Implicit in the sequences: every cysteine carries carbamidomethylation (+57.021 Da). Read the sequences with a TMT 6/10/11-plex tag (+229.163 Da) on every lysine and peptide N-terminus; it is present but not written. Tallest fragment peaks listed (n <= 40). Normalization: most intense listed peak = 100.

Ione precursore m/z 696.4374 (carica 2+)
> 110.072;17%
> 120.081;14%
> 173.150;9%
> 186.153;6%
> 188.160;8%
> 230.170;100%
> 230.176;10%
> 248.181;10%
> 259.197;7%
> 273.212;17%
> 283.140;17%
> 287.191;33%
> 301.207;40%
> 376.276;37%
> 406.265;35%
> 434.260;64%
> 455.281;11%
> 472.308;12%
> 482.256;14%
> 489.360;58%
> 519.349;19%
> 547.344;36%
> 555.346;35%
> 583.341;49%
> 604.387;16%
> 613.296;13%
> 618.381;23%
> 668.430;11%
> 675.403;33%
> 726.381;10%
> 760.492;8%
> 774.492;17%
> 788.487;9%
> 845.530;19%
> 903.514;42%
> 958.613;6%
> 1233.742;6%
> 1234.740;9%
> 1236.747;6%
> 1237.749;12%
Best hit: GFIAGIDLK
Probability: 99%
Mods: only the fixed ones; Chemical formula: C60[13C]8H112N12[15N]2O16; Explained intensity: 64%; Backbone bonds with an ion: 8 of 8; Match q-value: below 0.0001; From protein: Probable ATP-dependent RNA helicase DDX23 (DDX23, Q9BUQ8); Residues: 302-310; Organism: Homo sapiens; Stretches of unproven order: none
Identified fragments: 376.276 [y1] | 489.360 [y2] | 604.387 [y3] | 774.492 [y5] | 845.530 [y6] | 958.613 [y7] | 287.191 [b1] | 434.260 [b2] | 547.344 [b3] | 618.381 [b4] | 675.403 [b5] | 788.487 [b6] | 903.514 [b7] | 259.197 [a1] | 406.265 [a2] | 519.349 [a3] | 760.492 [a6] | 120.081 [immonium F] | 230.170 [cleaved tag]

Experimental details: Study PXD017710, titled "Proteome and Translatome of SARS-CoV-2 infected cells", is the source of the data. The sample is from Homo sapiens. Experimental condition: run type: fraction series; material: cells; fraction: 6. Cleavage enzyme: trypsin. Fragmentation by HCD; spectra measured on Q Exactive HF.